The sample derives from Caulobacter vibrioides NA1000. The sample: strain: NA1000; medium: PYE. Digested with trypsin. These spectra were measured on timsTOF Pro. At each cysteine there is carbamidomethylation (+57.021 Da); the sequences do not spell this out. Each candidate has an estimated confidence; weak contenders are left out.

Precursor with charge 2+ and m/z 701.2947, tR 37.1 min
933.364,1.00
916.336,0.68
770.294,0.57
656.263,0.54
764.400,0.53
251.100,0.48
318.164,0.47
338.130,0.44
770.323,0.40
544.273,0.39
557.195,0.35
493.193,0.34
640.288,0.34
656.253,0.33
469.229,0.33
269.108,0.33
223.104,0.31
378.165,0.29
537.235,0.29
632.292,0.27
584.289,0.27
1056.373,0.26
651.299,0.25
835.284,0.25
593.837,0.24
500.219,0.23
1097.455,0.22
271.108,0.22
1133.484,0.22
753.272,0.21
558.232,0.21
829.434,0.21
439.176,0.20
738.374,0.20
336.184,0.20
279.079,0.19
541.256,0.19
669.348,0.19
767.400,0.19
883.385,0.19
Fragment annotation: 269.11 is y2 | 469.23 is y4 | 632.29 is y5 | 378.17 is b3 | 493.19 is b4 | 656.25 is b5 | 770.29 is b6 | 933.36 is b7 | 1133.48 is b9 | 251.10 is y2-18 | 338.13 is y3-18 | 753.27 is b6-17 | 916.34 is b7-17
Candidate: VDYDYNYLSYS
Posterior probability: 0.99
Mass error: -1.7 ppm | Backbone bonds with an ion: 6 of 10 | Specificity: one end was not made by the enzyme | Order taken from the database: V1-Y3, L8-S9, Y10-S11